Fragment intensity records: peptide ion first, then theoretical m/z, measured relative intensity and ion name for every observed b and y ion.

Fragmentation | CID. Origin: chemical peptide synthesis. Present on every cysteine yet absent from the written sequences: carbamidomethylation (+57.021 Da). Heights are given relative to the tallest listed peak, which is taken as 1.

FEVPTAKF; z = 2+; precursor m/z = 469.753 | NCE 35
166.086 / 0.050 "y1"; 277.118 / 0.850 "b2"; 294.181 / 0.030 "y2"; 331.697 / 0.040 "y6++"; 365.218 / 0.020 "y3"; 376.187 / 0.450 "b3"; 387.213 / 0.030 "b7++"; 563.319 / 1.000 "y5"; 645.324 / 0.070 "b6"; 662.387 / 0.600 "y6"
773.419 / 0.070 "b7"; 791.430 / 0.030 "y7"

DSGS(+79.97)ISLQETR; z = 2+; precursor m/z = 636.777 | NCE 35
260.088 / 0.030 "b3"; 276.167 / 0.140 "y2"; 405.209 / 0.210 "y3"; 423.738 / 0.160 "y7++"; 427.086 / 0.060 "b4"; 507.237 / 0.070 "y8++"; 533.268 / 0.440 "y4"; 535.748 / 0.030 "y9++"; 540.170 / 0.090 "b5"; 579.264 / 0.390 "y10++"
627.202 / 0.790 "b6"; 646.352 / 0.190 "y5"; 733.384 / 1.000 "y6"; 740.286 / 0.040 "b7"; 846.468 / 0.220 "y7"; 868.345 / 0.050 "b8"; 997.387 / 0.050 "b9"; 1013.466 / 0.010 "y8"; 1070.488 / 0.010 "y9"; 1098.435 / 0.030 "b10"

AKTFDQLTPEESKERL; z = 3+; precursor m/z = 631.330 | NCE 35
200.139 / 0.050 "b2"; 288.203 / 0.020 "y2"; 301.187 / 0.020 "b3"; 316.690 / 0.030 "y5++"; 381.211 / 0.020 "y6++"; 402.716 / 0.010 "b7++"; 417.246 / 0.050 "y3"; 445.733 / 0.020 "y7++"; 448.255 / 0.020 "b4"; 453.240 / 0.030 "b8++"
494.259 / 0.470 "y8++"; 501.766 / 0.020 "b9++"; 544.783 / 0.070 "y9++"; 545.341 / 0.080 "y4"; 563.282 / 0.120 "b5"; 566.288 / 0.090 "b10++"; 601.325 / 0.100 "y10++"; 665.354 / 0.250 "y11++"; 674.325 / 0.020 "b12++"; 691.341 / 0.020 "b6"
722.868 / 0.120 "y12++"; 738.372 / 0.020 "b13++"; 761.415 / 0.070 "y6"; 796.402 / 0.310 "y13++"; 802.894 / 0.030 "b14++"; 804.425 / 0.050 "b7"; 846.926 / 1.000 "y14++"; 880.944 / 0.040 "b15++"; 890.458 / 0.030 "y7"; 905.473 / 0.100 "b8"
987.511 / 0.210 "y8"; 1002.525 / 0.010 "b9"; 1088.558 / 0.040 "y9"; 1131.568 / 0.020 "b10"

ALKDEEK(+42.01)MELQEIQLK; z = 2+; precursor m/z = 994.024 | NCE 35
313.223 / 0.010 "b3"; 388.255 / 0.210 "y3"; 428.250 / 0.110 "b4"; 501.340 / 0.290 "y4"; 557.293 / 0.130 "b5"; 615.308 / 0.050 "b10++"; 630.382 / 0.390 "y5"; 651.360 / 0.020 "y10++"; 679.337 / 0.060 "b11++"; 686.336 / 0.280 "b6"
743.858 / 0.170 "b12++"; 758.441 / 0.430 "y6"; 780.403 / 0.010 "y12++"; 800.400 / 0.090 "b13++"; 837.916 / 0.030 "y13++"; 856.441 / 0.570 "b7"; 864.430 / 0.130 "b14++"; 871.525 / 0.700 "y7"; 901.964 / 1.000 "y14++"; 920.972 / 0.160 "b15++"
958.506 / 0.120 "y15++"; 987.482 / 0.040 "b8"; 1000.567 / 0.180 "y8"; 1116.524 / 0.420 "b9"; 1131.608 / 0.960 "y9"; 1229.608 / 0.530 "b10"; 1301.713 / 0.830 "y10"; 1357.667 / 0.400 "b11"; 1430.756 / 0.380 "y11"; 1486.709 / 0.400 "b12"
1559.799 / 0.310 "y12"; 1599.793 / 0.570 "b13"; 1674.825 / 0.500 "y13"; 1727.852 / 0.230 "b14"; 1802.920 / 0.010 "y14"; 1840.936 / 0.050 "b15"